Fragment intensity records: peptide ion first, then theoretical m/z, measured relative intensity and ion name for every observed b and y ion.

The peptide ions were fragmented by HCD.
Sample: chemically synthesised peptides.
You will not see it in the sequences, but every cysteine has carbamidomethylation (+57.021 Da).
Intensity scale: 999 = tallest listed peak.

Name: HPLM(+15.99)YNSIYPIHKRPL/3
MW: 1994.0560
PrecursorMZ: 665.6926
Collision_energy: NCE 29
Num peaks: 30
132.102 10 y_1+
229.155 40 y_2+
235.119 340 b_2+
325.708 190 y_5++
348.203 40 b_3+
382.250 30 y_6++
385.256 70 y_3+
430.192 190 b_7++
430.777 569 y_7++
495.238 40 b_4+
512.309 300 y_8++
513.351 170 y_4+
568.266 40 b_9++
612.367 30 y_10++
650.410 350 y_5+
658.302 30 b_5+
669.388 20 y_11++
750.920 50 y_12++
763.494 110 y_6+
772.345 40 b_6+
824.437 80 y_13++
859.377 230 b_7+
860.547 999 y_7+
880.979 140 y_14++
929.506 240 y_15++
972.461 220 b_8+
1023.610 280 y_8+
1135.524 120 b_9+
1223.726 20 y_10+
1337.769 20 y_11+

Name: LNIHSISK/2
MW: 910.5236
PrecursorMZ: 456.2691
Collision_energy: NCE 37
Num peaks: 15
147.113 420 y_1+
228.134 999 b_2+
234.145 759 y_2+
286.164 210 y_5++
341.218 20 b_3+
342.706 90 y_6++
347.229 200 y_3+
399.727 120 y_7++
434.261 809 y_4+
478.277 130 b_4+
565.309 180 b_5+
571.320 739 y_5+
684.404 280 y_6+
765.425 20 b_7+
798.447 220 y_7+

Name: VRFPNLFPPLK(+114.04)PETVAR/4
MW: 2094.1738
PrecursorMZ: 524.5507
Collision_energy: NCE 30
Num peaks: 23
175.119 10 y_1+
246.156 10 y_2+
307.674 20 b_5++
336.687 20 y_6++
345.224 20 y_3+
364.216 50 b_6++
403.245 10 b_3+
407.903 30 y_10+++
437.750 20 b_7++
446.272 40 y_4+
457.756 20 y_7++
514.298 10 y_8++
562.825 200 y_9++
575.315 10 y_5+
611.351 999 y_10++
614.341 160 b_5+
672.367 160 y_6+
684.885 20 y_11++
727.425 290 b_6+
874.493 90 b_7+
914.505 20 y_7+
1027.589 10 y_8+
1124.642 20 y_9+

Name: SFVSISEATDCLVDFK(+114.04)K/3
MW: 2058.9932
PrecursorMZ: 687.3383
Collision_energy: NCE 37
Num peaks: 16
147.113 210 y_1+
235.108 999 b_2+
334.176 150 b_3+
389.251 500 y_2+
421.208 60 b_4+
536.319 539 y_3+
620.306 30 y_9++
651.346 819 y_4+
750.414 529 y_5+
863.499 190 y_6+
1023.529 220 y_7+
1138.556 190 y_8+
1239.604 210 y_9+
1310.641 130 y_10+
1439.683 50 y_11+
1526.716 110 y_12+

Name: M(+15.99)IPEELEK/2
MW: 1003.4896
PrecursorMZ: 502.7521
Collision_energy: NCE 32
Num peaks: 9
147.113 50 y_1+
261.127 120 b_2+
276.155 30 y_2+
372.692 150 y_6++
389.239 60 y_3+
518.282 80 y_4+
647.325 40 y_5+
744.377 999 y_6+
857.461 20 y_7+

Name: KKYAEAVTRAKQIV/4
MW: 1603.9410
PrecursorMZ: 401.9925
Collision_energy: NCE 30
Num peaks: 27
118.086 811 y_1+
129.102 999 b_2++
231.170 294 y_2+
246.152 35 b_4++
257.197 118 b_2+
310.674 35 b_5++
346.192 47 b_6++
373.549 59 b_10+++
395.727 47 b_7++
408.259 329 y_7++
416.247 153 b_11+++
420.261 82 b_3+
457.793 388 y_8++
458.933 94 b_12+++
491.298 188 b_4+
492.956 165 y_13+++
493.311 658 y_9++
496.628 47 b_13+++
524.301 59 b_9++
557.833 165 y_10++
559.819 317 b_10++
593.351 94 y_11++
620.340 82 b_5+
623.867 505 b_11++
687.896 153 b_12++
691.377 82 b_6+
815.510 82 y_7+

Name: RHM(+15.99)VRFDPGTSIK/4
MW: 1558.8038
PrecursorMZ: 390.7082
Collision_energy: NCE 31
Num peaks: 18
147.113 250 y_1+
147.587 90 b_2++
174.118 10 y_3++
221.105 10 b_3++
224.642 20 y_4++
260.197 90 y_2+
294.167 80 b_2+
301.679 20 y_6++
320.161 420 b_7+++
347.229 130 y_3+
348.690 30 b_5++
479.737 999 b_7++
505.298 90 y_5+
510.777 30 y_9++
528.264 30 b_8++
556.775 140 b_9++
602.351 90 y_6+
607.298 10 b_10++

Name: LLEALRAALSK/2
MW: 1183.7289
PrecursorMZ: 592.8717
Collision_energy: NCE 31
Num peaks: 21
147.113 999 y_1+
227.175 906 b_2+
234.145 813 y_2+
347.229 174 y_3+
356.218 174 b_3+
415.266 128 y_8++
418.266 46 y_4+
419.761 70 b_8++
427.255 128 b_4+
479.788 441 y_9++
489.303 93 y_5+
536.330 720 y_10++
645.404 151 y_6+
696.440 58 b_6+
758.488 174 y_7+
829.525 407 y_8+
838.515 279 b_8+
951.599 569 b_9+
958.568 964 y_9+
1038.631 337 b_10+
1071.652 151 y_10+

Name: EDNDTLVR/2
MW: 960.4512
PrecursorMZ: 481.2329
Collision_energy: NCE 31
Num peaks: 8
175.119 889 y_1+
245.077 100 b_2+
274.187 999 y_2+
387.271 739 y_3+
488.319 849 y_4+
603.346 699 y_5+
717.389 430 y_6+
832.416 240 y_7+

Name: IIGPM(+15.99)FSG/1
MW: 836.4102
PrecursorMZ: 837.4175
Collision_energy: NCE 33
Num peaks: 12
163.071 20 y_2+
227.175 70 b_2+
284.197 90 b_3+
310.140 90 y_3+
381.250 30 b_4+
457.175 140 y_4+
528.285 90 b_5+
554.228 999 y_5+
611.249 689 y_6+
675.353 80 b_6+
724.333 170 y_7+
762.385 20 b_7+

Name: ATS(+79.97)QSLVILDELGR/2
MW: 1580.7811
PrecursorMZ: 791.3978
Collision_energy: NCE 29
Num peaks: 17
173.092 60 b_2+
175.119 40 y_1+
232.140 90 y_2+
340.090 20 b_3+
345.224 70 y_3+
468.149 20 b_4+
474.267 120 y_4+
555.181 40 b_5+
589.294 280 y_5+
702.378 569 y_6+
767.333 30 b_7+
815.462 999 y_7+
880.418 30 b_8+
914.531 739 y_8+
1027.615 350 y_9+
1114.647 330 y_10+
1242.705 50 y_11+